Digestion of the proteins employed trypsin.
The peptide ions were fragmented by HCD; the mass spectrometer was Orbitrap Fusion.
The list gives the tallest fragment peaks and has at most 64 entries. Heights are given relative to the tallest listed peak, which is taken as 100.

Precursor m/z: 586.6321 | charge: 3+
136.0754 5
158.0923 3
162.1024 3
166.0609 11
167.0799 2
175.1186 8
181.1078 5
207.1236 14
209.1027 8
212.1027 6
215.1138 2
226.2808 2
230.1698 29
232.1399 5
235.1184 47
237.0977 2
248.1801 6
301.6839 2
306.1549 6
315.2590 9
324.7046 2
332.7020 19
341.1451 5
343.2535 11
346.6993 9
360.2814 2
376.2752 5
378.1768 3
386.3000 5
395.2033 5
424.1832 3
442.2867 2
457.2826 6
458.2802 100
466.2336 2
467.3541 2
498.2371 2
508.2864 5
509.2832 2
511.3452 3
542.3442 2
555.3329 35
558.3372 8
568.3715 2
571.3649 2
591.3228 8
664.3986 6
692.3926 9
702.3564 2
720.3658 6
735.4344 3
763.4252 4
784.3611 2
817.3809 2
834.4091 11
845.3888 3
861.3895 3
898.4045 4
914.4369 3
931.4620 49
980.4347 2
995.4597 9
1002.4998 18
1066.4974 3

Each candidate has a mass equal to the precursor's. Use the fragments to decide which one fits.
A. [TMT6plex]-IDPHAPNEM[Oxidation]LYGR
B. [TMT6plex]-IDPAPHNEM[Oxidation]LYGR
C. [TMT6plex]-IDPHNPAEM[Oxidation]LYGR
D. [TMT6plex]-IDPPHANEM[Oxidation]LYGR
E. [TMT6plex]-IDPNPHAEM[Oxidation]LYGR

A fits best. Tally of matched b and y ions: 15 for A, 9 for B, 11 for C, 9 for D and 8 for E.

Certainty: almost certain, 99%
Matched peaks:
imm. Y	136.0754
y1-NH3+	158.0923
y1+	175.1186
int. HA-CO	181.1078
int. PH-CO	207.1236
int. HA	209.1027
int. PN	212.1027
y2-NH3+	215.1138
cleaved tag	230.1698
y2+	232.1399
int. PH	235.1184
int. PHA	306.1549
a1+	315.2590
int. PNE	341.1451
b1+	343.2535
b4++	346.6993
y3-NH3+	378.1768
y3+	395.2033
b2+	458.2802
y8-CH4SO++	466.2336
y8++	498.2371
y4+	508.2864
b3+	555.3329
y5-CH4SO+	591.3228
a4+	664.3986
b4+	692.3926
y6-CH4SO+	720.3658
a5+	735.4344
b5+	763.4252
y6+	784.3611
y7-CH4SO+	834.4091
y7+	898.4045
y8-CH4SO+	931.4620
y8+	995.4597
y9-CH4SO+	1002.4998
y9+	1066.4974